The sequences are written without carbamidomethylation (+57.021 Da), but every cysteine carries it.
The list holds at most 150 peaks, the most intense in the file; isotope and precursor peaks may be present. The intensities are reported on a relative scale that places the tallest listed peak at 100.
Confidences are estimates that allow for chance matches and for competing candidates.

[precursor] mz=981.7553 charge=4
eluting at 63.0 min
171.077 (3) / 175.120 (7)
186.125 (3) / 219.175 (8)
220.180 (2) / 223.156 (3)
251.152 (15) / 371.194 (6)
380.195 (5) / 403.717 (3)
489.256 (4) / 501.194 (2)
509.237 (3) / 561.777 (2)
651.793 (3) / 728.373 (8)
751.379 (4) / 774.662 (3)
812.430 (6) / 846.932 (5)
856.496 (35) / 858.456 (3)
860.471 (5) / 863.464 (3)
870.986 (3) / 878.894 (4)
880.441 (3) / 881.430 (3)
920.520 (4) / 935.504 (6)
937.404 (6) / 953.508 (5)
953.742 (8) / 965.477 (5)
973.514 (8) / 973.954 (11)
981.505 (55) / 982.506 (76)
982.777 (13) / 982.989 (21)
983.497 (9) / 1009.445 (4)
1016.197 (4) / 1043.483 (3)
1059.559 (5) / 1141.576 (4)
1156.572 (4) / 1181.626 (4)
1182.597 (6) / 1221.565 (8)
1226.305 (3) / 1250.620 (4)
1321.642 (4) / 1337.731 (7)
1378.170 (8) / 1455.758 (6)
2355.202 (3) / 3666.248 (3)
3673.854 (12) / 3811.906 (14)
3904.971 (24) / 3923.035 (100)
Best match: LHEEEIQ(+0.98)ELQAQIQEQHVQIDVDVSKPDLTAALR
Certainty: high, 85%
Chemical formula: C169H275N47O60
Theoretical neutral mass: 3922.9912 Da
Observed mass: 3922.992 Da
Residues whose order the peaks leave open: L1-H2, E5-I6, Q7-E8, Q12-I13, Q14-H17, I20-V22, D23-K26, P27-L33
Ions assigned: 175.120: y1; 856.496: y8; 870.986: y16 2+; 920.520: y17 2+; 1181.626: y21 2+; 1337.731: y24 2+; 3673.854: y32; 251.152: b2; 380.195: b3; 509.237: b4; 751.379: b6; 1009.445: b8; 561.777: b9 2+; 1321.642: b11; 1156.572: b19 2+; 880.441: b22 3+; 1250.620: b33 3+; 965.477: b16-H2O 2+; 223.156: a2; 371.194: internal ELQ

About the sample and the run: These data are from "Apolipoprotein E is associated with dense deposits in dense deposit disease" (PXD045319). Organism of origin: Homo sapiens. Sample conditions: material: laser-microdissected glomeruli (FFPE kidney biopsy); clinical group: C3 glomerulonephritis. Proteins were cut into peptides with trypsin.